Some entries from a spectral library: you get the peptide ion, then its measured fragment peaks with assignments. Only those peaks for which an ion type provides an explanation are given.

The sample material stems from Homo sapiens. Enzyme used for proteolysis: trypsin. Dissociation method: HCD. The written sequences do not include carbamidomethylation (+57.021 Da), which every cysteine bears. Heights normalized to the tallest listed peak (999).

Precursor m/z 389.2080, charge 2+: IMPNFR
533.285/999 = y4
217.138/451 = a2
120.081/193 = Imm-F
436.232/147 = y3
175.120/126 = y1
212.104/116 = int. PN
516.259/90 = y4-NH3
322.189/87 = y2
419.203/74 = y3-NH3
664.321/51 = y5
359.173/47 = int. PNF
245.133/43 = b2
305.161/39 = y2-NH3
158.093/35 = y1-NH3
267.146/34 = y4++
Est. probability: 99%

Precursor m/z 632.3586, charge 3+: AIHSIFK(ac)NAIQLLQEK
741.416/999 = y6-NH3
126.091/995 = Imm-K(ac)-NH3
758.438/847 = y6
517.296/743 = y4
630.380/694 = y5
669.370/632 = b6
387.185/629 = y3-NH3
504.291/627 = b5-H2O
871.525/622 = y7
129.102/526 = y1-H2O
110.071/520 = Imm-H
1024.554/500 = b9
120.081/455 = Imm-F
242.148/440 = int. IQ
322.187/426 = b3
386.201/418 = y3-H2O
258.144/409 = y2-H2O
276.156/380 = y2
512.780/358 = b9++
404.212/353 = y3
740.434/338 = y6-H2O
285.155/324 = int. K(ac)N
522.302/310 = b5
839.475/303 = b7
953.518/278 = b8
391.207/277 = b4-H2O
157.133/262 = a2
355.233/254 = int. IQL
130.086/244 = y1-NH3
409.219/235 = b4
477.265/233 = b8++
258.108/223 = int. QE
Est. probability: 99%